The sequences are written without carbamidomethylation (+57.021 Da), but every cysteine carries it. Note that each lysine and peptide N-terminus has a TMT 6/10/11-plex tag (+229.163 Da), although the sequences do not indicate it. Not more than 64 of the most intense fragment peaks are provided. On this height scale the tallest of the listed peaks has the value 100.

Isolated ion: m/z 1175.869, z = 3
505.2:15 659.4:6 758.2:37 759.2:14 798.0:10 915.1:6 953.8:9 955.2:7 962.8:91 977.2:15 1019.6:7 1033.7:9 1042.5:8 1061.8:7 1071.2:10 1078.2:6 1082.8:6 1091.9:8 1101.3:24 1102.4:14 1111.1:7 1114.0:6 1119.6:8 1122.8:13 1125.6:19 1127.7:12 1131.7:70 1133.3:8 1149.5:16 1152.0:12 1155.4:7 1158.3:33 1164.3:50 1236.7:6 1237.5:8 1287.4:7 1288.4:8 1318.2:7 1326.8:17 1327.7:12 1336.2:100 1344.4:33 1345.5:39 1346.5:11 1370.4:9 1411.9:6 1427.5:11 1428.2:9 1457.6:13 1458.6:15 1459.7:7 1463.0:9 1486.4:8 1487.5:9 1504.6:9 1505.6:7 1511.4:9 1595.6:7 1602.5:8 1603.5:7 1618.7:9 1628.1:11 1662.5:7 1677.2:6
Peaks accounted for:
mz,ion
659.4,y5
915.1,y7
1101.3,y9
1287.4,y10
1344.4,y11
1457.6,y12
798.0,y13(2+)
962.8,y17(2+)
1114.0,y20(2+)
1236.7,y23(2+)
1511.4,y28(2+)
505.2,b3
1487.5,b13
1602.5,b14
758.2,b6-H3PO4
1288.4,b12-H3PO4
1504.6,b14-H3PO4
1042.5,b20-H3PO4(2+)
1071.2,b21-H3PO4(2+)
1164.3,b22-H3PO4(2+)
1370.4,b25(2+) or y26-H3PO4(2+)
1463.0,y27(2+) or b27(2+)
759.2,b6-H3PO4 M+1
1102.4,y9 M+1
1505.6,b14-H3PO4 M+1
1603.5,b14 M+1
Top hit: SSTPSS(+79.97)PTGTSSTDSGGQHLGWGEQQGQWLR (prob. 55%) / SSTPS(+79.97)SPTGTSSTDSGGQHLGWGEQQGQWLR (prob. 20%) / SSTPSSPT(+79.97)GTSSTDSGGQHLGWGEQQGQWLR (prob. 5%)
Protein's organism: Mus musculus

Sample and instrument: Biological source: Mus musculus. Experimental condition: strain: Collaborative Cross strains (mixed in multiplex); material: liver; treatment: fasted 6 hours; extract: Fe-NTA phosphopeptide enrichment; multiplexed samples: male and female mice of 58 Collaborative Cross strains plus pooled reference. Enzyme: trypsin. Ions fragmented via CID. MS2 resolution: low (0.5 m/z tolerance).